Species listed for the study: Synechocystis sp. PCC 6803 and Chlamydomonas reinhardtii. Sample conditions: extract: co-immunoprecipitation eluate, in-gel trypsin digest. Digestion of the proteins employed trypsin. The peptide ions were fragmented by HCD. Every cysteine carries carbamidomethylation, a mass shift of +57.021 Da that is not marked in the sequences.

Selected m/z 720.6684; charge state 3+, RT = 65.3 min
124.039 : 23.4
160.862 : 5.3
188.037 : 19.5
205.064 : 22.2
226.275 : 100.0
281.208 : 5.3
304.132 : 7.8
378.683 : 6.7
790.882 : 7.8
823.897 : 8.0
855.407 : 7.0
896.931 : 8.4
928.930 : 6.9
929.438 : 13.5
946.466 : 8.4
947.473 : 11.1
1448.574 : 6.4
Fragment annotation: y13^2 = 790.88, y14^2 +E = 855.41, y15^2 +F = 928.93, b2 +GM[Oxidation] = 205.06, b3 +V = 304.13, y15-CH4SO^2 = 896.93, y15^2 isotope = 929.44
Sequence: GM[Oxidation]VFEEMQRPGTPM[Oxidation]YNIK, very weak; GM[Oxidation]VFEEM[Oxidation]QRPGTPMYNIK, very weak